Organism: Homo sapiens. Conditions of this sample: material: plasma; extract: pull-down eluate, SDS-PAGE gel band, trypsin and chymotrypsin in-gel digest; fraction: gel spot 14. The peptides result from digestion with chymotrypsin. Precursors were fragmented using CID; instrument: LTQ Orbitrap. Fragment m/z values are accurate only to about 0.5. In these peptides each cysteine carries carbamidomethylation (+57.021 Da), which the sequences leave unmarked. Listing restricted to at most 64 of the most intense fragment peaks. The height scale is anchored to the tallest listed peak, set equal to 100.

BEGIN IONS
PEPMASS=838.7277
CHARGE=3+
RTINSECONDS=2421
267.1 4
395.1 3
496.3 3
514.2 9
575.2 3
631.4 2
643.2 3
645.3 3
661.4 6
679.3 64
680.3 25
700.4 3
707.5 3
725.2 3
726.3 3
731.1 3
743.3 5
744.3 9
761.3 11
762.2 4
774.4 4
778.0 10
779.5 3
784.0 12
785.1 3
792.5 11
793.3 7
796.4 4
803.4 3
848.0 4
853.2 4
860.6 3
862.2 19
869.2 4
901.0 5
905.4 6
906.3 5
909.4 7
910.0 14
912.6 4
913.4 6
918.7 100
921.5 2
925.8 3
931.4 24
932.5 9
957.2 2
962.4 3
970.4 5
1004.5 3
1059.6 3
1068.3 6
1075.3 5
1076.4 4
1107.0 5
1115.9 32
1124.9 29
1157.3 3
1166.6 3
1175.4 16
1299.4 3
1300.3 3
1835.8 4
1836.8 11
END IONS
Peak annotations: 267.1 = y(2), 575.2 = b(6), 631.4 = b(13)++, 661.4 = y(6)-H2O, 679.3 = y(6), 680.3 = y(6) iso1, 731.1 = b(15)++, 743.3 = b(8)-H2O, 744.3 = b(8)-NH3, 761.3 = b(8), 762.2 = b(8) iso1, 774.4 = y(7)-H2O, 779.5 = b(16)-H2O++, 792.5 = y(7), 793.3 = y(7) iso1, 862.2 = b(17)++, 909.4 = b(18)-H2O++, 913.4 = b(10)-H2O, 918.7 = b(18)++, 921.5 = y(8)-H2O, 931.4 = b(10), 932.5 = b(10) iso1, 970.4 = b(11)-H2O, 1068.3 = b(21)++, 1115.9 = b(22)-H2O++, 1124.9 = b(22)++, 1175.4 = b(23)++, 1835.8 = b(18)
Interpretation: SPSDTSSVAVGCLAQDFLPDSITF (0.90)
Monoisotopic mass: 2513.1632 Da
Bonds covered: 10 of 23
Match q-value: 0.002
Source protein: Immunoglobulin heavy constant mu (IGHM, P01871)
Protein's organism: Homo sapiens
Peptide ends: one end was not made by the enzyme
Order not fixed by the main ion series: S1-S6, S7-V8, A9-V10, G11-L13, A14-Q15, D16-F17, P19-S21